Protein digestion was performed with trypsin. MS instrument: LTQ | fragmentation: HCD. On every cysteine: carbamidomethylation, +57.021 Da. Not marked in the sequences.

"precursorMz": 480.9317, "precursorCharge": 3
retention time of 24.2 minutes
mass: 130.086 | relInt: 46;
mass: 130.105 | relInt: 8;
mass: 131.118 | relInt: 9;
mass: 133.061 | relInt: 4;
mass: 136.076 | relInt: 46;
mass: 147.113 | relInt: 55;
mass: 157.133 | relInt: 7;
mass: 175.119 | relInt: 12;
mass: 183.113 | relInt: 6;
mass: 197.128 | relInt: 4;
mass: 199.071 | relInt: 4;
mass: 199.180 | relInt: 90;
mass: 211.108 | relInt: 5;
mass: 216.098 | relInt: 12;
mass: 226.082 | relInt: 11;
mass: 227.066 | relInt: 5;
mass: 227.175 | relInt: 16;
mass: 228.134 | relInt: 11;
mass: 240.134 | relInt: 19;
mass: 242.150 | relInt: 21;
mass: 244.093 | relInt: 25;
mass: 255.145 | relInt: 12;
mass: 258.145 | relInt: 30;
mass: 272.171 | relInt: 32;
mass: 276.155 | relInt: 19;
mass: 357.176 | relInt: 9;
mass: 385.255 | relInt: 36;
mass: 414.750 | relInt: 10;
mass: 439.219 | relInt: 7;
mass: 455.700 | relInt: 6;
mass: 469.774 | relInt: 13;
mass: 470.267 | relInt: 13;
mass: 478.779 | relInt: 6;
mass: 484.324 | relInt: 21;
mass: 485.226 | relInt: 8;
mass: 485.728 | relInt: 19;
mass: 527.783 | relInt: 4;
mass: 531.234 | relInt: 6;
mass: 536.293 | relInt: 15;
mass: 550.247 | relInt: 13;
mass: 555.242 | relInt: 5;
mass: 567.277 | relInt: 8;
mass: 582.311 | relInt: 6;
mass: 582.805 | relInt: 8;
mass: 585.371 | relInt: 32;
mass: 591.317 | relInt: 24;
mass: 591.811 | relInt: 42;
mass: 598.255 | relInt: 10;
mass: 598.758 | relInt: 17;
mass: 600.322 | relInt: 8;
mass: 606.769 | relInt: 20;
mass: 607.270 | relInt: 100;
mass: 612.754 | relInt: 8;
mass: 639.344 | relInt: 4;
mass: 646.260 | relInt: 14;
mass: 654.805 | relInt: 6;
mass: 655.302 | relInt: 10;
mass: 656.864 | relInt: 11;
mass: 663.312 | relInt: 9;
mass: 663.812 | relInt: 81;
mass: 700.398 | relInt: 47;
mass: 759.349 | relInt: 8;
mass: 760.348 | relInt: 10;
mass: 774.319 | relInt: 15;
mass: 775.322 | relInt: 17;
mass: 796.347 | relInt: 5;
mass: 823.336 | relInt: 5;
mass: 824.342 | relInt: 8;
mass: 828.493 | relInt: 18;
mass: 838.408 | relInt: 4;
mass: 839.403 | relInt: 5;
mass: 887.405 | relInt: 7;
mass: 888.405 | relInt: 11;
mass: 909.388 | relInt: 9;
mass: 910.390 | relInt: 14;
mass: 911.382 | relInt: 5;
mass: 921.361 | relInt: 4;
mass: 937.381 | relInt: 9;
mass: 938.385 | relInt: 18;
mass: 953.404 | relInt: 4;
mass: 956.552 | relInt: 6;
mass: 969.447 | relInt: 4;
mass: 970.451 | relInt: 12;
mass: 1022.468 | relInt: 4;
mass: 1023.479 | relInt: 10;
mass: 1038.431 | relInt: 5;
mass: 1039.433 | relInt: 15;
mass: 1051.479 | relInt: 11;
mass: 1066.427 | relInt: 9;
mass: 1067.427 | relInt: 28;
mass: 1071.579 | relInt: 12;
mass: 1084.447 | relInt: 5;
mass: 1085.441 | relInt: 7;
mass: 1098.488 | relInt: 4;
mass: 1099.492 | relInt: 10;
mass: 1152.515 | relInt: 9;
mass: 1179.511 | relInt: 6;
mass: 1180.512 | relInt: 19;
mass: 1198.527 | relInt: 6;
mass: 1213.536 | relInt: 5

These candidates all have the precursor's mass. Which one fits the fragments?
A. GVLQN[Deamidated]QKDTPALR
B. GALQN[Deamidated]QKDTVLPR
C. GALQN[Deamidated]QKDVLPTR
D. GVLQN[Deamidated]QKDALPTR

B
b and y ion matches: 1 for A, 15 for B, 13 for C and 1 for D.

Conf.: very strong, 99%
Assignments: 700.40 (y6), 591.81 (y10-NH3^2+), 385.26 (y3), 585.37 (y5), 272.17 (y2), 591.32 (y10-H2O^2+), 242.15 (b3), 484.32 (y4), 828.49 (y7), 536.29 (y9^2+), 470.27 (y8-NH3^2+), 469.77 (y8-H2O^2+), 175.12 (y1), 255.15 (y2-NH3), 1071.58 (y9), 656.86 (y11^2+), 414.75 (y7^2+), 357.18 (internal LQN[Deamidated]), 600.32 (y10^2+), 956.55 (y8), 478.78 (y8^2+), 838.41 (b8-H2O), 527.78 (y9-NH3^2+)